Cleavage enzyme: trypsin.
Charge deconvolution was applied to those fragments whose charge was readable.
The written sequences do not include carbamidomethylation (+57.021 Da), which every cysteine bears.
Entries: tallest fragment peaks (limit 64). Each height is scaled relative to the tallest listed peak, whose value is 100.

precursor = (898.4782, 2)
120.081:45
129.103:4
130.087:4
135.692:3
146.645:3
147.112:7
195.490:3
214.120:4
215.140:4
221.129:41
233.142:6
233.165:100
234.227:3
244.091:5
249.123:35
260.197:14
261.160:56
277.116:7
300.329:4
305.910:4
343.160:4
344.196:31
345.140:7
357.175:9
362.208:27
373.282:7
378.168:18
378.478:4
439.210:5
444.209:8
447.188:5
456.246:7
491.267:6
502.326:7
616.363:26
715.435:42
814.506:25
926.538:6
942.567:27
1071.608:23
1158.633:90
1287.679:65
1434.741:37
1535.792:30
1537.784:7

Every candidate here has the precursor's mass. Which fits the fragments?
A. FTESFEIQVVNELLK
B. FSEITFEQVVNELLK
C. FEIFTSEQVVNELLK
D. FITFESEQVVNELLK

Select D (FITFESEQVVNELLK). The matched b and y ions number 10 for A, 9 for B, 11 for C and 15 for D.

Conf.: firm, 99%
Fragment ions: 120.08: imm(F) | 129.10: y1-H2O | 130.09: y1-NH3 | 147.11: y1 | 214.12: int VN | 215.14: int IT | 221.13: int TF-CO | 233.17: a2 | 244.09: int NE | 249.12: int TF | 260.20: y2 | 261.16: b2 | 277.12: int FE | 343.16: int VNE | 344.20: b3-H2O | 345.14: int SEQ | 357.18: int EQV | 362.21: b3 | 373.28: y3 | 378.17: int TFE | 444.21: int SEQV | 456.25: int EQVV | 491.27: b4-H2O | 502.33: y4 | 616.36: y5 | 715.44: y6 | 814.51: y7 | 942.57: y8 | 1071.61: y9 | 1158.63: y10 | 1287.68: y11 | 1434.74: y12 | 1535.79: y13